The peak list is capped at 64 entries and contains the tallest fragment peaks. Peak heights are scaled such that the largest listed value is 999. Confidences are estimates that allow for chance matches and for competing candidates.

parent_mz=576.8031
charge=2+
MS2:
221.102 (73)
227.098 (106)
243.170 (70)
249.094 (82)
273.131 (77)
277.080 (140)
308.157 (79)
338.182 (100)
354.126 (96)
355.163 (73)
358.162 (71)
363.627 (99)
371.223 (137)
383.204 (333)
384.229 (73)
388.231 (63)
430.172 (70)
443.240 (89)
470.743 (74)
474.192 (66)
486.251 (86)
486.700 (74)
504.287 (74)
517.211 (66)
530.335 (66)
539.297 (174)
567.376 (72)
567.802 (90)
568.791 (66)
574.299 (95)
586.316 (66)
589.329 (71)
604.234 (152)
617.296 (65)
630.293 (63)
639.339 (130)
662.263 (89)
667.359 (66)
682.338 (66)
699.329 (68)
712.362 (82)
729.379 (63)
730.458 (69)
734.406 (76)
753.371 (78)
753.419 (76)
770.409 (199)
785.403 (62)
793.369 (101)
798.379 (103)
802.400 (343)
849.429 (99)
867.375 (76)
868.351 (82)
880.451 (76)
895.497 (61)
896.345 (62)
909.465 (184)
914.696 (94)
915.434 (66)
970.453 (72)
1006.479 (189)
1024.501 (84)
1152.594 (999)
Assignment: KDLEQGVVGAH
Confidence: near certain
Formula: C49H81N15O17 | Explained intensity: 38% | Backbone bonds with an ion: 5 of 10 | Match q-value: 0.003 | Protein match: Glyoxylate reductase/hydroxypyruvate reductase (Grhpr, Q91Z53) | Position in protein: 43-53 | Organism: Mus musculus | Measured neutral mass: 1151.592 Da | Peptide ends: one end was not made by the enzyme
What each peak is: y4 = 383.204, y6 = 539.297, y7 = 667.359, y9 = 909.465, y10 = 1024.501, b4 = 486.251, b7 = 770.409, y10-H2O = 1006.479, b2-NH3 = 227.098, b7-NH3 = 753.371, prec-H2O++ = 567.802, prec = 1152.594, int(DLE) = 358.162

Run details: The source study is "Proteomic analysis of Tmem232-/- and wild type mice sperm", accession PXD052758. The biological source of the sample is Mus musculus. The protein sample was treated with trypsin for digestion. The instrument used was timsTOF Pro. These are deconvoluted peaks, so an ion of higher charge, the precursor included, can appear at its 1+ m/z.